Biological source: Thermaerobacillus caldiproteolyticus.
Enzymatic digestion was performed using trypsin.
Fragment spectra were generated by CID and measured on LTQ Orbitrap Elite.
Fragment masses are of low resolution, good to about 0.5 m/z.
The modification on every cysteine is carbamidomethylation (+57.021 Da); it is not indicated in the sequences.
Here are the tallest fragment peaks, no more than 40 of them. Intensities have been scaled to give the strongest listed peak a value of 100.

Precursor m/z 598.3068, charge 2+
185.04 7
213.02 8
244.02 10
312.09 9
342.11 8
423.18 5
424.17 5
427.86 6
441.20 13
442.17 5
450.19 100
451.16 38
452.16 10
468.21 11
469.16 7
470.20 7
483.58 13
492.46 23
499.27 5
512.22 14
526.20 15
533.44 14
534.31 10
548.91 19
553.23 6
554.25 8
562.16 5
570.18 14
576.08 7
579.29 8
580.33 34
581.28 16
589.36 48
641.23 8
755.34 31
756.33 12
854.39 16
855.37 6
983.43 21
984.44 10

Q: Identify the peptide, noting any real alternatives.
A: VLEVNEAEHR (high, 99%)

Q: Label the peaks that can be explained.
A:
m/z 312.09: y2
m/z 512.22: y4
m/z 641.23: y5
m/z 755.34: y6
m/z 854.39: y7
m/z 427.86: y7 2+
m/z 983.43: y8
m/z 492.46: y8 2+
m/z 548.91: y9 2+
m/z 213.02: b2
m/z 342.11: b3
m/z 185.04: a2
m/z 441.20: y3 or b4
m/z 589.36: p-H2O 2+
m/z 756.33: y6 M+1
m/z 855.37: y7 M+1
m/z 984.44: y8 M+1

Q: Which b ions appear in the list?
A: b2 and b3.